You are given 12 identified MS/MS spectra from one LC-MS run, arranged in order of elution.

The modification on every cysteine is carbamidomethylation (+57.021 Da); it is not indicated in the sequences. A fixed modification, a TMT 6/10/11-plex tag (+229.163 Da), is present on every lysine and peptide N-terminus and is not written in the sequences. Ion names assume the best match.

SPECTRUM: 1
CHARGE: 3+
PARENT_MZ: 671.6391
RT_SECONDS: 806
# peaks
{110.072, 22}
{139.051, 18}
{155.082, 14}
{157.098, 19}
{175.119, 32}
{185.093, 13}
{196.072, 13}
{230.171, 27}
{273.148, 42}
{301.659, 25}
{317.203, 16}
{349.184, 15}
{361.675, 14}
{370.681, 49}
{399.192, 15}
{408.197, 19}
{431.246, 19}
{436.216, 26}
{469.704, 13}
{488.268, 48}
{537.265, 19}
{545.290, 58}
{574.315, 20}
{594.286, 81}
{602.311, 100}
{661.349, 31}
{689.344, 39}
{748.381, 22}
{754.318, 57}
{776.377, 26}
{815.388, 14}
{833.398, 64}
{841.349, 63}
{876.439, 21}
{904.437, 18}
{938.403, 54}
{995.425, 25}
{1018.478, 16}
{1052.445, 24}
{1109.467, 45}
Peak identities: 175.119: y1+ +R | 349.184: y3+ +SS | 436.216: y4+ +S | 537.265: y5+ +T | 594.286: y6+ +G | 754.318: y7+ +C | 841.349: y8+ +S | 938.403: y9+ +P | 469.704: y9++ | 995.425: y10+ +G | 1052.445: y11+ +G | 1109.467: y12+ +G | 317.203: b1+ +S | 431.246: b3+ +GG | 488.268: b4+ +G | 545.290: b5+ +G | 602.311: b6+ +G | 689.344: b7+ +S | 776.377: b8+ +S | 833.398: b9+ +G | 904.437: b10+ +A | 1018.478: b12+ +GG | 815.388: b9-H2O+ | 574.315: a6+ | 661.349: a7+ | 748.381: a8+ | 876.439: a10+ | 155.082: internal-GP | 157.098: internal-PS-CO | 185.093: internal-PS | 230.171: tag ion
Possible sequences:
#1 SGGGGGSSGAGGGPSCGTSSSR: 99%
Modifications: only the fixed ones; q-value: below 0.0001; Order taken from the database: none

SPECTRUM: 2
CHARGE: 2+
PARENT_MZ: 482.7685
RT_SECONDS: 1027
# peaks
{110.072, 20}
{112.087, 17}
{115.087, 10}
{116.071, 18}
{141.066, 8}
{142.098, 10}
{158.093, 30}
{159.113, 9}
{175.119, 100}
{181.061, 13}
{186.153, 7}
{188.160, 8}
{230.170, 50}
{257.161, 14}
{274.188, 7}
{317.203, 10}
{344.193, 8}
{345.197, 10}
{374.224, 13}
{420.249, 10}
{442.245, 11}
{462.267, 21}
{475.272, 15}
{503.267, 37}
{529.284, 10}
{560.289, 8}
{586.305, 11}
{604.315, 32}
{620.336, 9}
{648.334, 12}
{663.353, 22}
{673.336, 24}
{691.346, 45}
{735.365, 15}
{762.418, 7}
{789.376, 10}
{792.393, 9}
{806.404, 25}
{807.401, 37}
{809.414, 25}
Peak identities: 175.119: y1+ +R | 274.188: y2+ +V | 462.267: y4+ +TS | 648.334: y6+ +GE | 317.203: b1+ +S | 374.224: b2+ +G | 503.267: b3+ +E | 604.315: b4+ +T | 691.346: b5+ +S | 158.093: y1-NH3+ | 257.161: y2-NH3+ | 344.193: y3-NH3+ | 586.305: b4-H2O+ | 673.336: b5-H2O+ | 475.272: a3+ | 663.353: a5+ | 112.087: R-NH3 immonium | 230.170: tag ion
Possible sequences:
#1 SGETSVR: 99%
Modifications: only the fixed ones; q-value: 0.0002; Order taken from the database: none

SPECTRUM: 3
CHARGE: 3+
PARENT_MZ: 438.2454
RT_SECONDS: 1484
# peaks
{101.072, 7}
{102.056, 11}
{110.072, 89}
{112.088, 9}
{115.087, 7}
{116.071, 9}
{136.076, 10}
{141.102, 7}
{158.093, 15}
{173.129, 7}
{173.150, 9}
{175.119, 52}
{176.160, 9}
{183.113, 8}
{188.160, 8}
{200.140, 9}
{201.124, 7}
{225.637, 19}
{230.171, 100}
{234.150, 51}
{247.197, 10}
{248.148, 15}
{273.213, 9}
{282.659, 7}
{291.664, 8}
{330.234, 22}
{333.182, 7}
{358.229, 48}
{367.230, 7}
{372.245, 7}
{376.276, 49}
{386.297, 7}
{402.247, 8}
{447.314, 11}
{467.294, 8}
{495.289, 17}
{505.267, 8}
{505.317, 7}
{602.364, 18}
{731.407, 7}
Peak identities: 175.119: y1+ +R | 402.247: y3+ +NI | 602.364: y5+ +SL | 731.407: y6+ +E | 358.229: b1+ +Q | 495.289: b2+ +H | 248.148: b2++ | 291.664: b3++ +S | 158.093: y1-NH3+ | 282.659: b3-H2O++ | 330.234: a1+ | 467.294: a2+ | 173.129: internal-SL-CO | 183.113: internal-SL-H2O | 201.124: internal-SL | 101.072: Q immonium | 102.056: E immonium | 110.072: H immonium | 112.088: R-NH3 immonium | 230.171: tag ion
Possible sequences:
#1 QHSESLNIR: 99%
Modifications: only the fixed ones; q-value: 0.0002; Order taken from the database: S5-L6, N7-I8

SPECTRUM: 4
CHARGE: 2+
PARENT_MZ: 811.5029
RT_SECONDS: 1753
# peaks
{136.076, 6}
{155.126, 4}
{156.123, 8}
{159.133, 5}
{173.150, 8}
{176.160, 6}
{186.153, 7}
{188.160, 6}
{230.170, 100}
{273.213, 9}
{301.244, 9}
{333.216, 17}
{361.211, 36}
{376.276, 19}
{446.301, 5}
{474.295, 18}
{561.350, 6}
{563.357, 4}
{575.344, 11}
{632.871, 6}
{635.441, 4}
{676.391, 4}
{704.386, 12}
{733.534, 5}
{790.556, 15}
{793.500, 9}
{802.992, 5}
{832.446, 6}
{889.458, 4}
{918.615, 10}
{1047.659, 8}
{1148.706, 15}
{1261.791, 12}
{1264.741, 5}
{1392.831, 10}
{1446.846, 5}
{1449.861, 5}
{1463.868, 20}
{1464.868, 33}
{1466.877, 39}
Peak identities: 376.276: y1+ +K | 733.534: y2+ +K | 790.556: y3+ +G | 918.615: y4+ +Q | 1047.659: y5+ +E | 1148.706: y6+ +T | 1261.791: y7+ +L | 361.211: b1+ +M | 474.295: b2+ +L | 575.344: b3+ +T | 704.386: b4+ +E | 832.446: b5+ +Q | 889.458: b6+ +G | 333.216: a1+ | 446.301: a2+ | 676.391: a4+ | 802.992: precursor-NH3++ | 230.170: tag ion
Possible sequences:
#1 MLTEQGKK: 99%
Modifications: only the fixed ones; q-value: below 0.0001; Order taken from the database: none

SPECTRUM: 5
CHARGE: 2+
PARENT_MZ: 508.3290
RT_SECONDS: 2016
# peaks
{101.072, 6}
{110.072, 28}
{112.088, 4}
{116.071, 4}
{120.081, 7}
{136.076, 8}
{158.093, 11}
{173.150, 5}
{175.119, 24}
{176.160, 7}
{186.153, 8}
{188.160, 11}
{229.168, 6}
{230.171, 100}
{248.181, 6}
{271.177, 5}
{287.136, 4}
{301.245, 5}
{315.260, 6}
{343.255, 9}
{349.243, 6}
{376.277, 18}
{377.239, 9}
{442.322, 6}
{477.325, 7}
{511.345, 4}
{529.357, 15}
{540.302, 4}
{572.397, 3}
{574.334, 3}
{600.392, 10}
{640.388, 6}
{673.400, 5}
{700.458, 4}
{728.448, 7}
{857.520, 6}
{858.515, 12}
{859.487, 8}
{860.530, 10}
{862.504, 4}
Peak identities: 175.119: y1+ +R | 574.334: y5+ | 673.400: y6+ +V | 343.255: b1+ +L | 442.322: b2+ +V | 529.357: b3+ +S | 600.392: b4+ +A | 728.448: b5+ +Q | 158.093: y1-NH3+ | 271.177: y2-NH3+ | 511.345: b3-H2O+ | 315.260: a1+ | 572.397: a4+ | 700.458: a5+ | 287.136: internal-SAQ | 101.072: Q immonium | 112.088: R-NH3 immonium | 230.171: tag ion
Possible sequences:
#1 LVSAQIR: 99%
Modifications: only the fixed ones; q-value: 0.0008; Order taken from the database: none

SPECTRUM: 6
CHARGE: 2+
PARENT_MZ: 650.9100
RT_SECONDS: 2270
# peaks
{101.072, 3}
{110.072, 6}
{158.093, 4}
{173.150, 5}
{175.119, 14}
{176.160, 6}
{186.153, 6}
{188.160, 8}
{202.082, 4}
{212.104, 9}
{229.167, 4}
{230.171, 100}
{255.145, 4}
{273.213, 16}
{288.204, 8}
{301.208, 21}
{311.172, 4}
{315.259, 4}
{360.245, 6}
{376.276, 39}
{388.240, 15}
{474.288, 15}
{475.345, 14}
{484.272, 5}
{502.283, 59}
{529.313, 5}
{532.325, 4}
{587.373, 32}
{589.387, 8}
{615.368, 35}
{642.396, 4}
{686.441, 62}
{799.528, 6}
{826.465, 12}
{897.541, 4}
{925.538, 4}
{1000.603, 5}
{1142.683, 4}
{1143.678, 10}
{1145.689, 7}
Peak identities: 376.276: y1+ +K | 475.345: y2+ +V | 589.387: y3+ +N | 686.441: y4+ +P | 799.528: y5+ +L | 1000.603: y7+ +SN | 301.208: b1+ +A | 388.240: b2+ +S | 502.283: b3+ +N | 615.368: b4+ +L | 826.465: b6+ +PN | 925.538: b7+ +V | 484.272: b3-H2O+ | 273.213: a1+ | 360.245: a2+ | 474.288: a3+ | 587.373: a4+ | 897.541: a7+ | 642.396: precursor-NH3++ | 202.082: internal-SN | 212.104: internal-PN | 311.172: internal-PNV | 230.171: tag ion
Possible sequences:
#1 ASNLPNVK: 90%
Modifications: only the fixed ones; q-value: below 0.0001; Order taken from the database: none

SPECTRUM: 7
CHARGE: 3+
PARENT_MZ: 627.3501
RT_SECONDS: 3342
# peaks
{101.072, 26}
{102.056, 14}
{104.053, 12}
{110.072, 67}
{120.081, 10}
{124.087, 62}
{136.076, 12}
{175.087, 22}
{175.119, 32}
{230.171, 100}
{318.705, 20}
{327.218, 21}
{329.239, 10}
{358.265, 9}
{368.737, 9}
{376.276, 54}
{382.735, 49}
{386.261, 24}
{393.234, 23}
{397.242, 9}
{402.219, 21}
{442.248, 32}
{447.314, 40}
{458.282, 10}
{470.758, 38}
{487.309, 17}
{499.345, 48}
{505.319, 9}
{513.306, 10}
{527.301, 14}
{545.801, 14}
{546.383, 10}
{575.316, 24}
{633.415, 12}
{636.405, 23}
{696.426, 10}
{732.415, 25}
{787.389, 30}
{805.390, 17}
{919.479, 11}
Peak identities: 175.119: y1+ +R | 575.316: y5+ | 787.389: y7+ +PD | 386.261: b2+ +GV | 499.345: b3+ +L | 636.405: b4+ +H | 318.705: b4++ | 382.735: b5++ +Q | 358.265: a2+ | 101.072: Q immonium | 102.056: E immonium | 104.053: M immonium | 110.072: H immonium | 230.171: tag ion
Possible sequences:
#1 GVLHQVMVPDSEALR: 99%
Modifications: only the fixed ones; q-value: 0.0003; Order taken from the database: G1-V2, V6-V8, P9-D10, S11-L14

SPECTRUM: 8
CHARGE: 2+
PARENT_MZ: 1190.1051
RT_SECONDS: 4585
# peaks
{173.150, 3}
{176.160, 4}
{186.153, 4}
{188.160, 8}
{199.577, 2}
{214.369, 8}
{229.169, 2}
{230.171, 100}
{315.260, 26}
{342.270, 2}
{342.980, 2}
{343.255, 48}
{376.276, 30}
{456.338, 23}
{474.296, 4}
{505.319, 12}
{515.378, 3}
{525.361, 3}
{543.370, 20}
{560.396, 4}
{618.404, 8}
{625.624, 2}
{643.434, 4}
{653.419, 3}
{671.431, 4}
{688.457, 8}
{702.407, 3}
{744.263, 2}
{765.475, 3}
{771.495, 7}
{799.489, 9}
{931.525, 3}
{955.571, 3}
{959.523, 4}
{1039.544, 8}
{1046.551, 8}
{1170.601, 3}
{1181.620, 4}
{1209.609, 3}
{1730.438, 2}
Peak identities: 376.276: y1+ +K | 505.319: y2+ +E | 618.404: y3+ +L | 765.475: y4+ +F | 1039.544: y7+ +GGC | 343.255: b1+ +L | 456.338: b2+ +L | 543.370: b3+ +S | 671.431: b4+ +Q | 799.489: b5+ +Q | 959.523: b6+ +C | 1046.551: b7+ +S | 1209.609: b8+ +Y | 525.361: b3-H2O+ | 653.419: b4-H2O+ | 315.260: a1+ | 515.378: a3+ | 643.434: a4+ | 771.495: a5+ | 931.525: a6+ | 1181.620: a8+ | 230.171: tag ion
Possible sequences:
#1 LLSQQCSYMGGCFLEK: 99%
Modifications: only the fixed ones; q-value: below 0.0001; Order taken from the database: G10-C12

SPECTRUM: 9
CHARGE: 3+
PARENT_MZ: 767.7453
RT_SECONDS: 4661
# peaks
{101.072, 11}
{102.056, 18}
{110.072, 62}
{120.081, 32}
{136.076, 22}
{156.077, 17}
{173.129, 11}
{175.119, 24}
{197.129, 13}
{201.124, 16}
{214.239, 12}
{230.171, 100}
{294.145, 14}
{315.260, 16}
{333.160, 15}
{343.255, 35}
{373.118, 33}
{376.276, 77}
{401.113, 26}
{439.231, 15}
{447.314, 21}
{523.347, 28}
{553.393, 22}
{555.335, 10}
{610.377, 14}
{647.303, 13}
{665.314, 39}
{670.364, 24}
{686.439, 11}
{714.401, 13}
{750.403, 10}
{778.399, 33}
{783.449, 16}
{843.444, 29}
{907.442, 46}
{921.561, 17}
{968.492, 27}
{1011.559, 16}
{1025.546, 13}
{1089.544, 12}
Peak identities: 376.276: y1+ +K | 523.347: y2+ +F | 968.492: y6+ | 665.314: b4+ | 778.399: b5+ +L | 907.442: b6+ +E | 647.303: b4-H2O+ | 714.401: b5-CH4SO+ | 843.444: b6-CH4SO+ | 1089.544: b8-H2O+ | 750.403: a5+ | 102.056: E immonium | 120.081: F immonium | 230.171: tag ion
Possible sequences:
#1 M[Oxidation]SNSLEISLISDNEFK: 90%
Modifications: oxidation on M1; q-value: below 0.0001; Order taken from the database: M1-S4, I7-I10, S11-E14

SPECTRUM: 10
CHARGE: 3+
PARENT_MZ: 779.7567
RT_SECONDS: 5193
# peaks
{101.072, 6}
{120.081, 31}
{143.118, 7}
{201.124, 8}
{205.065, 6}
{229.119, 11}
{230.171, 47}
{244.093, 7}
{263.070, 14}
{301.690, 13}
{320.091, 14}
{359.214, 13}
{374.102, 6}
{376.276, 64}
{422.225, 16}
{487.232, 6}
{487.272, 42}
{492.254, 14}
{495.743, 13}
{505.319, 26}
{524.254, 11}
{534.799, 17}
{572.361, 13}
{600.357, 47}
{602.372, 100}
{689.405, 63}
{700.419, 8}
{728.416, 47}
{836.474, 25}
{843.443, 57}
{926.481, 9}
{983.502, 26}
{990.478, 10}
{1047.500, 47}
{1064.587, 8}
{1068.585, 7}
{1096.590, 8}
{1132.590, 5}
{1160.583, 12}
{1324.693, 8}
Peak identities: 376.276: y1+ +K | 505.319: y2+ +E | 602.372: y3+ +P | 301.690: y3++ | 689.405: y4+ +S | 836.474: y5+ +F | 1064.587: y7+ +DL | 359.214: b1+ +E | 487.272: b2+ +Q | 600.357: b3+ +L | 728.416: b4+ +Q | 843.443: b5+ +D | 990.478: b6+ +M[Oxidation] | 1047.500: b7+ +G | 1160.583: b8+ +L | 926.481: b6-CH4SO+ | 983.502: b7-CH4SO+ | 1096.590: b8-CH4SO+ | 1324.693: b10-CH4SO+ | 572.361: a3+ | 700.419: a4+ | 1132.590: a8+ | 201.124: internal-ID-CO | 205.065: internal-M[Oxidation]G | 229.119: internal-ID | 244.093: internal-QD | 263.070: internal-DM[Oxidation] | 320.091: internal-DM[Oxidation]G | 101.072: Q immonium | 120.081: F immonium | 230.171: tag ion
Possible sequences:
#1 EQLQDM[Oxidation]GLIDLFSPEK: 99%
Modifications: oxidation on M6; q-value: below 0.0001; Order taken from the database: D10-L11

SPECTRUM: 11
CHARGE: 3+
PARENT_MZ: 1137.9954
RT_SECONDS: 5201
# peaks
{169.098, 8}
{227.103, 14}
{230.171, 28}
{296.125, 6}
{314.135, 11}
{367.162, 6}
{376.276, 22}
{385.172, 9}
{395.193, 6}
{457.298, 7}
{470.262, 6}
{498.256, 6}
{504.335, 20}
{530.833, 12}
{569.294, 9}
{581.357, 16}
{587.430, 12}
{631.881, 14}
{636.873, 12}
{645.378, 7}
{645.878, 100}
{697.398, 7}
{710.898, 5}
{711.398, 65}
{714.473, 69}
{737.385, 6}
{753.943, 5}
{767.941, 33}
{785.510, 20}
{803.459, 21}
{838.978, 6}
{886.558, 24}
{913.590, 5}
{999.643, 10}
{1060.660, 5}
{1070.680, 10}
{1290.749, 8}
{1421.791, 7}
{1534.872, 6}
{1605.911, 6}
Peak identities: 376.276: y1+ +K | 504.335: y2+ +Q | 714.473: y4+ +PI | 785.510: y5+ +A | 886.558: y6+ +T | 999.643: y7+ +I | 1070.680: y8+ +A | 587.430: b1+ +K | 913.590: b5+ | 457.298: b5++ | 1060.660: b6+ +F | 530.833: b6++ | 581.357: b7++ +T | 1290.749: b8+ +E | 645.878: b8++ | 1421.791: b9+ +M | 711.398: b9++ | 1534.872: b10+ +L | 767.941: b10++ | 1605.911: b11+ +A | 803.459: b11++ | 838.978: b12++ +A | 636.873: b8-H2O++ | 169.098: internal-AP | 227.103: internal-PE | 296.125: internal-PES-H2O | 314.135: internal-PES | 385.172: internal-APES | 395.193: internal-PAPE | 498.256: internal-PESAL | 569.294: internal-PESALA | 230.171: tag ion
Possible sequences:
#1 KGPTAFTEMLAAPAPESALAITAPIQK: 99%
Modifications: only the fixed ones; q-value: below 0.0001; Order taken from the database: G2-A5, P13-L19, P24-I25

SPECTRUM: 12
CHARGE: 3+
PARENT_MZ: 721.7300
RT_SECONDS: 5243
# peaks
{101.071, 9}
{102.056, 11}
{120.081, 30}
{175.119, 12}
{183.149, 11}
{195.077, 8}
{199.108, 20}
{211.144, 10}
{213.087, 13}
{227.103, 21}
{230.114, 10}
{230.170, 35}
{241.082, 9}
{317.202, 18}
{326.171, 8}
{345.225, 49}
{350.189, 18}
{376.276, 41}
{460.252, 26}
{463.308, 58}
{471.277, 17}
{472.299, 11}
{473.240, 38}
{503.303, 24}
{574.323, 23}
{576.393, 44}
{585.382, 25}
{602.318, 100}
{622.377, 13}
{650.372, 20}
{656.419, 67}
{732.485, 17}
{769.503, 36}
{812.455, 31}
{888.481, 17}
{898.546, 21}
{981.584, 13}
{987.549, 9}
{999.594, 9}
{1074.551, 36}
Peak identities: 376.276: y1+ +K | 463.308: y2+ +S | 576.393: y3+ +L | 732.485: y5+ +GV | 317.202: b1+ +S | 471.277: b3+ +PG | 602.318: b4+ +M | 812.455: b6+ +PL | 1074.551: b8+ +FD | 574.323: a4+ | 473.240: internal-PLFD | 102.056: E immonium | 120.081: F immonium | 230.170: tag ion
Possible sequences:
#1 SPGMPLFDVEEGVLSK: 90%
Modifications: only the fixed ones; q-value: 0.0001; Order taken from the database: P2-G3, P5-L6, F7-D8, V9-E11, G12-V13

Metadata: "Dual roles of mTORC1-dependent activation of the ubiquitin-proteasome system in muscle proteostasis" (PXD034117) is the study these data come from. Sample from Mus musculus. The sample: material: skeletal muscle. Peptides were generated by digestion with trypsin. Tandem mass spectra were obtained on Q Exactive HF.